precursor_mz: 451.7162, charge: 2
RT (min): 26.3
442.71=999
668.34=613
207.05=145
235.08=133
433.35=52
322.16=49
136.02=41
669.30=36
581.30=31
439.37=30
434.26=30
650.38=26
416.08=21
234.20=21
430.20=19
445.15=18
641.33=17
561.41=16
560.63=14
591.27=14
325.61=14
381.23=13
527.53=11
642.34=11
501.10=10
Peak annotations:
Imm-Y 136.02
a2 207.05
y2 234.20
b2 235.08
b3 322.16
y3 381.23
y7^2+ 416.08
prec-H2O^2+ 442.71
y5 581.30
y6-H2O 650.38
y6 668.34
b6 669.30
Interpretation: AYSEAFSK, probability 99%
Elemental formula: C41H59N9O14
Mass error: -0.3 ppm
Intensity explained: 89%
Bonds covered: 5 of 7
Measured neutral mass: 901.418 Da
Residues the ladder does not order: E4-A5, S7-K8

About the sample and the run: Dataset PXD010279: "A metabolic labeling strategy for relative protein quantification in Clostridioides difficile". Sample species: Clostridioides difficile 630. Recorded for this sample: strain: 630Δerm; material: cells; extract: cytosolic protein fraction; medium: brain heart infusion (BHI) complex medium; time: late exponential phase; internal standard: 15N-labelled cells grown on 15N-CDCM. The protein sample was treated with trypsin for digestion. Fragmentation was carried out by CID, with LTQ Orbitrap Velos as the instrument. The fragment scans are low resolution (about ±0.5 m/z).